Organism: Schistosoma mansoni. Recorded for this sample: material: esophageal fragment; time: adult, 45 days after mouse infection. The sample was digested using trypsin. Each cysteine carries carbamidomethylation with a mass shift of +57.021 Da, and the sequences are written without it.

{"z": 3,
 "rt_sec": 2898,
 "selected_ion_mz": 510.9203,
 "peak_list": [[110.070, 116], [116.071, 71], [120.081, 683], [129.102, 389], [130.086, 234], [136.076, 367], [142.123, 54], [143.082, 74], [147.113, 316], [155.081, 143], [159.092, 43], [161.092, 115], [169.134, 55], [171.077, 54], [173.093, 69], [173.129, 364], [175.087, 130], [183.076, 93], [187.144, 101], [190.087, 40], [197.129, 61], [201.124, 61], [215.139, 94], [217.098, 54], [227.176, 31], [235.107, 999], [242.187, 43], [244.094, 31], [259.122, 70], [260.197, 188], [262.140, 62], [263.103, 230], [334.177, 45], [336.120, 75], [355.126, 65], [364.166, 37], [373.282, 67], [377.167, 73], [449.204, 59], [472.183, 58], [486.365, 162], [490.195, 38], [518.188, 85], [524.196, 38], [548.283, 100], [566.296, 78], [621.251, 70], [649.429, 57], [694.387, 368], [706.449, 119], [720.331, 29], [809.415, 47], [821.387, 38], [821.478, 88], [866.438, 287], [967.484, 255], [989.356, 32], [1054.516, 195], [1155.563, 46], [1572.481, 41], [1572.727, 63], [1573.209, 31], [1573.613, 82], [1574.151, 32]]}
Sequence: DFLTSTGDYRIDK [almost certain]
PTMs: none
Error: +1.9 ppm
Share of listed intensity explained: 59%
Source protein: dolichyl-diphosphooligosaccharide--protein glycotransferase (G4LZ93)
Residues: 658-670
Order taken from the database: D1-F2, Y9-I11
Peaks accounted for: 147.11 y1; 262.14 y2; 694.39 y5; 809.42 y6; 866.44 y7; 967.48 y8; 1054.52 y9; 1155.56 y10; 263.10 b2; 129.10 y1-H2O; 130.09 y1-NH3; 235.11 a2; 187.14 internal-LT-CO; 197.13 internal-LT-H2O; 215.14 internal-LT; 336.12 internal-GDY; 548.28 internal-DYRI; 120.08 imm(F); 136.08 imm(Y)